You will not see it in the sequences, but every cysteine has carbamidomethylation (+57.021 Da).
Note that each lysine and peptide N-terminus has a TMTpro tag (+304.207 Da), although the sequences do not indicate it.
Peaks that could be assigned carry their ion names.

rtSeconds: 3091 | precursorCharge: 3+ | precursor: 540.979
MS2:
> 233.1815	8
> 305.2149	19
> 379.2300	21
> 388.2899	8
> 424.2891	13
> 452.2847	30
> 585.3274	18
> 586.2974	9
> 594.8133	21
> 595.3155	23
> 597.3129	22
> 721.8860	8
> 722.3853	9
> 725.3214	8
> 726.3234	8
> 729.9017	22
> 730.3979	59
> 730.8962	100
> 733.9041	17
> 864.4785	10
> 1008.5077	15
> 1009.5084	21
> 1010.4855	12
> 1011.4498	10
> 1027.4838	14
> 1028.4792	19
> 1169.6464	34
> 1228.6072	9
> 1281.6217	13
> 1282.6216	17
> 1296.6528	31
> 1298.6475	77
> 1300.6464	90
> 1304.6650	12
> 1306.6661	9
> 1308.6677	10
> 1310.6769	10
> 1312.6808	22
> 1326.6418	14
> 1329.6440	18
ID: no reliable match
Measured neutral mass: 1619.915 Da

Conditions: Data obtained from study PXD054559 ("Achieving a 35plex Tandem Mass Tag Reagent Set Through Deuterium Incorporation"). The sample was taken from Homo sapiens. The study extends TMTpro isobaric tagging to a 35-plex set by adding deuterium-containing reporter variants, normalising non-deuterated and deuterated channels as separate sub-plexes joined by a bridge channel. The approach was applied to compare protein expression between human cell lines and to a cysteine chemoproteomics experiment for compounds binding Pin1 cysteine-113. Conditions of this sample: material: cells. Protein cleavage by trypsin. Fragmentation by HCD.